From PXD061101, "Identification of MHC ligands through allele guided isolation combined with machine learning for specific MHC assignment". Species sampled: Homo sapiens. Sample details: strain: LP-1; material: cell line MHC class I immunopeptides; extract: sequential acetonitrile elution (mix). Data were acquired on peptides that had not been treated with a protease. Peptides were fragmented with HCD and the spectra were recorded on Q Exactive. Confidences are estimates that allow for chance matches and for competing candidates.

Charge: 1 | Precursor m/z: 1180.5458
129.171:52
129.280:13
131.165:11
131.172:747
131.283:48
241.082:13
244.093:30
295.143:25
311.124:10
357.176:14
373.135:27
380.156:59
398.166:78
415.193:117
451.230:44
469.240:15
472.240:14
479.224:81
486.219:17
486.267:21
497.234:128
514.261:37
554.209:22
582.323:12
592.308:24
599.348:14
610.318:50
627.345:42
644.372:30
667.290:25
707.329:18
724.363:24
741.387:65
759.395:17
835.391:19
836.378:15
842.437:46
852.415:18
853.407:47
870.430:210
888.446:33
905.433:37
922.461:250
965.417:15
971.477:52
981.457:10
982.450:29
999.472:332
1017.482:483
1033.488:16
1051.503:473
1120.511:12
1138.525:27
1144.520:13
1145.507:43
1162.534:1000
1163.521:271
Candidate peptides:
1) EERVINEEY, probability 99%
Elemental formula: C50H77N13O20; Bonds covered: 8 of 8; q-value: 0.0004
Matched peaks: 244.093 internal NE | 311.124 y2 | 357.176 internal INE | 373.135 internal NEE | 415.193 b3 | 486.219 internal INEE | 486.267 a4 | 497.234 b4-NH3 | 514.261 b4 | 554.209 y4 | 599.348 a5 | 610.318 b5-NH3 | 627.345 b5 | 667.290 y5 | 724.363 b6-NH3 | 741.387 b6 | 842.437 a7 | 852.415 b7-H2O | 853.407 b7-NH3 | 870.430 b7 | 905.433 y7-NH3 | 922.461 y7 | 971.477 a8 | 981.457 b8-H2O | 982.450 b8-NH3 | 999.472 b8 | 1033.488 y8-H2O | 1051.503 y8 | 1162.534 p-H2O | 1163.521 p-NH3